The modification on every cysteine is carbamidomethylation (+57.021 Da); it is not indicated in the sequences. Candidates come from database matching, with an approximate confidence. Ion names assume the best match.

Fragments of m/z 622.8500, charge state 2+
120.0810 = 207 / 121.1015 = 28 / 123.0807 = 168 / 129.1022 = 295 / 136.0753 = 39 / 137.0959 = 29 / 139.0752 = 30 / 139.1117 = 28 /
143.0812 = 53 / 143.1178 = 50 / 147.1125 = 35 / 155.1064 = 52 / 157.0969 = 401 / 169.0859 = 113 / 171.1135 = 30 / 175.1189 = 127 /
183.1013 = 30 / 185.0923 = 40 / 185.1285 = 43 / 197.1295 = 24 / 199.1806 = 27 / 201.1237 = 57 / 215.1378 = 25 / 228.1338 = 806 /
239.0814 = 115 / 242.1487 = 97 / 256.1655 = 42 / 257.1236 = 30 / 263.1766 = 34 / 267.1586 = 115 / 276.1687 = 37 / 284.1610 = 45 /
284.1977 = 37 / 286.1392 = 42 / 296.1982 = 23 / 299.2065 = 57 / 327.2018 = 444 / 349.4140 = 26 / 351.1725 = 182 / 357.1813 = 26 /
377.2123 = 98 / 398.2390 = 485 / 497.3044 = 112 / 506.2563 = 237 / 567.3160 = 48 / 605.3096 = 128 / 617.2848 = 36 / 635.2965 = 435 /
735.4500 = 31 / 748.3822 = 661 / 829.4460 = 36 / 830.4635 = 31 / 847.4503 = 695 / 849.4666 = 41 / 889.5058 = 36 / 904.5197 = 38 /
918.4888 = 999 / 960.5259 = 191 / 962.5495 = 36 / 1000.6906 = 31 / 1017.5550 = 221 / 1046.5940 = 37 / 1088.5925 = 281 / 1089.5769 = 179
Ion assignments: 918.49 = y8+; 228.13 = b2+; 847.45 = y7+; 748.38 = y6+; 398.24 = b4+; 327.20 = b3+; 635.30 = y5+; 157.10 = b1+; 129.10 = a1+; 1088.59 = y10+; 506.26 = y4+; 1017.56 = y9+; 175.12 = y1+; 497.30 = b5+; 377.21 = y3+; 242.15 = int(AVA); 299.21 = a3+; 143.12 = int(AV-CO); 276.17 = y2+; 284.20 = int(AVL); 617.28 = y5-H2O+; 829.45 = y7-H2O+; 171.11 = int(AV)
Possible identities:
1. (+43.01)-IAVAVLEETTR: 0.90
Modified residues: carbamylation on the N-terminus

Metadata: The origin of the sample is Homo sapiens. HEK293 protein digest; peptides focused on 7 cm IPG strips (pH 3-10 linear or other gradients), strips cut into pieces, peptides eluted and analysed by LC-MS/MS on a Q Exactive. The sample: run type: fraction series; strain: HEK293; material: cells; fraction: 04. Digestion enzyme: trypsin. Fragmented using HCD.